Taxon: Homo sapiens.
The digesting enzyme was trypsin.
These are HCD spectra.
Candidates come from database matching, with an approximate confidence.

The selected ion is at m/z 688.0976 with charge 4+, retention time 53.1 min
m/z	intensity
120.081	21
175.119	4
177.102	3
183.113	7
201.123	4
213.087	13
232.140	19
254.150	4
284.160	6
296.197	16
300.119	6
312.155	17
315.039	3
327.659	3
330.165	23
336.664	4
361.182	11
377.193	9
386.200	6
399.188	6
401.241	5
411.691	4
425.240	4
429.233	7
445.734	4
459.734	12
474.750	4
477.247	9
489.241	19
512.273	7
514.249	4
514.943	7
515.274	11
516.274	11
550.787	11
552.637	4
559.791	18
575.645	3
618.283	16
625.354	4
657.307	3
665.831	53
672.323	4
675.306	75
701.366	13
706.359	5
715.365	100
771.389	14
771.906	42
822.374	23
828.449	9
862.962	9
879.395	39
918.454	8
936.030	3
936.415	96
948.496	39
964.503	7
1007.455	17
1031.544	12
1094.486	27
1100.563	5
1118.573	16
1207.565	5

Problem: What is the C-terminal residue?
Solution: Residue: arginine (R).

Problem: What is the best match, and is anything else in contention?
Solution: RYGHASVFLSPDVILSAGGFGEQEGR
ID confidence: 0.99

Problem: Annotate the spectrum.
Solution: immonium F at 120.08, y1 at 175.12, int. LS-H2O at 183.11, int. LS at 201.12, int. PD at 213.09, y2 at 232.14, int. SPD at 300.12, int. PDV at 312.16, b6-H2O²⁺ at 327.66, b6²⁺ at 336.66, y3 at 361.18, b3 at 377.19, b7²⁺ at 386.20, int. SPDV at 399.19, y7²⁺ at 411.69, int. PDVI at 425.24, b8²⁺ at 459.73, b13³⁺ at 477.25, y4 at 489.24, b4 at 514.25, b14³⁺ at 514.94, b14³⁺ iso1 at 515.27, b9²⁺ at 516.27, b10-H2O²⁺ at 550.79, b15³⁺ at 552.64, b10²⁺ at 559.79, y5 at 618.28, int. PDVILS at 625.35, b12²⁺ at 665.83, b6 at 672.32, y6 at 675.31, y14-H2O²⁺ at 701.37, b13-H2O²⁺ at 706.36, b13²⁺ at 715.37, b7 at 771.39, b14²⁺ at 771.91, y7 at 822.37, b15²⁺ at 828.45, b16-H2O²⁺ at 862.96, y8 at 879.40, b8 at 918.45, y9 at 936.42, b19²⁺ at 964.50, y10 at 1007.46, b9 at 1031.54, y11 at 1094.49, b10-H2O at 1100.56, b10 at 1118.57, y12 at 1207.57